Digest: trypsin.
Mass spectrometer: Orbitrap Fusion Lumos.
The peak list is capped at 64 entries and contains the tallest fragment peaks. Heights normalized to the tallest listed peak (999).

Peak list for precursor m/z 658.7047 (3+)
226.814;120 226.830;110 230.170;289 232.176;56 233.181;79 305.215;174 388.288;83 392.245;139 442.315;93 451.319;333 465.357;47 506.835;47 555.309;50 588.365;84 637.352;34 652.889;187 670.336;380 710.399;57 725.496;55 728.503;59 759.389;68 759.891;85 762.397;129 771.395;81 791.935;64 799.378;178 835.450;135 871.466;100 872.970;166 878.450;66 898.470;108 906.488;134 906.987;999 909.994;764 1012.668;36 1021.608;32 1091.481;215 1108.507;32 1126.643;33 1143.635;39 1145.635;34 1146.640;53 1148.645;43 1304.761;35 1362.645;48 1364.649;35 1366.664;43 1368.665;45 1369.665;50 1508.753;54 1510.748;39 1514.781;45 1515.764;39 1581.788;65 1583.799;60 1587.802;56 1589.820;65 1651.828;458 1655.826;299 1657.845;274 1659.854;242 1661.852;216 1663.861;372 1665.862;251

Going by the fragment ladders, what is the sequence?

The neutral mass of the precursor (m/z 658.7047, 3+) is 1973.092 Da.

y-ion ladder, read starting at the C-terminus, from H2O plus a proton (19.018):
y1 451.319: +432.301 = K(+304.21)
y3 1012.668: +561.349 = maybe E + K(+304.21); order not shown
y5 1304.761: +292.093 = maybe E + Y; order not shown
Interval from the last y ion to the full peptide (MH+): 669.34 = a stretch that the mass alone does not identify

b series, read from the N-terminus, beginning at a proton (1.007):
b1 392.245: +391.238 = S with the terminal +304.21
b2 555.309: +163.064 = Y
b3 670.336: +115.027 = D
b4 799.378: +129.042 = E
b6 1091.481: +292.103 = maybe E + Y; order not shown
Delta mass, final b ion to full peptide (MH+ minus water): 864.61 = a mass that would fit K(+304.21) + K(+304.21)

Across the two ladders, b 799.378 to the complement of y 1012.668: 163.06 = Y
Across the two ladders, b 1091.481 to the complement of y 1012.668: 129.04 = E
Across the two ladders, b 1091.481 to the complement of y 451.319: 432.31 = K(+304.21)

The sequence assigned to this spectrum is [+304.2071]-SYDEYEK[+304.2071]K[+304.2071], and its computed mass is 1973.093 Da.

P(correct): 0.99
Annotation: 451.319 -> y1, 442.315 -> y2^2, 1012.668 -> y3, 506.835 -> y3^2, 588.365 -> y4^2, 1304.761 -> y5, 652.889 -> y5^2, 710.399 -> y6^2, 791.935 -> y7^2, 392.245 -> b1, 555.309 -> b2, 670.336 -> b3, 799.378 -> b4, 1091.481 -> b6, 762.397 -> b7^2, 305.215 -> cleaved tag